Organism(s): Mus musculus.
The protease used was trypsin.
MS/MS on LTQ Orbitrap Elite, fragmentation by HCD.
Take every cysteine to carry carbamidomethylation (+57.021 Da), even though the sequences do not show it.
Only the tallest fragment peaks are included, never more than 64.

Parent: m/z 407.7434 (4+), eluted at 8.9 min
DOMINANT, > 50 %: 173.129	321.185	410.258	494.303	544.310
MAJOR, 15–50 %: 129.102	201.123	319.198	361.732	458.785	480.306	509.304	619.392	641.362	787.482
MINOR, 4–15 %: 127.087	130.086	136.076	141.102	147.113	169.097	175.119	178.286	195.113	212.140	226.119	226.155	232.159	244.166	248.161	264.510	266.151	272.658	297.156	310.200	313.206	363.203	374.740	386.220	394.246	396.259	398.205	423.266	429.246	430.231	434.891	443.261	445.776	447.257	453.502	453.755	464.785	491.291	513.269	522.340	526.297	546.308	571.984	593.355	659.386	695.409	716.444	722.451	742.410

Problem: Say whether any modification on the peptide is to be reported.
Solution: No, none.

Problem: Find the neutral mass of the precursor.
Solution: By the relation M = (m/z − 1.00728) × 4, M is 1626.944 Da.

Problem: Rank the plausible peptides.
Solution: SIKKPAPPPAPPQATK [0.99]

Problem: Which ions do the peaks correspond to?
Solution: y1-H2O = 129.102, y1-NH3 = 130.086, PA-CO internal = 141.102, y1 = 147.113, PA internal = 169.097, a2 = 173.129, PP internal = 195.113, b2 = 201.123, PQ internal = 226.119, KP internal = 226.155, y2 = 248.161, PAP internal = 266.151, y5++ = 272.658, PQA internal = 297.156, b6++ = 313.206, y3 = 319.198, y6++ = 321.185, b7++ = 361.732, PAPP internal = 363.203, KPAP internal = 394.246, PQAT internal = 398.205, b8++ = 410.258, y4-H2O = 429.246, y4-NH3 = 430.231, y4 = 447.257, y9++ = 453.755, b9++ = 458.785, b10++ = 494.303, y5-H2O = 526.297, y5 = 544.310, y6 = 641.362, b7 = 722.451

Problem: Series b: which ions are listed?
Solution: b2, b6, b7, b8, b9 and b10.

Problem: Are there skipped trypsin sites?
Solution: 1; cleavage was missed after K3.

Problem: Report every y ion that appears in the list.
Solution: y1, y2, y3, y4, y5, y6 and y9.

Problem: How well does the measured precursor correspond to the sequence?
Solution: Referenced to the computed m/z of 407.7437, the error is -0.8 ppm.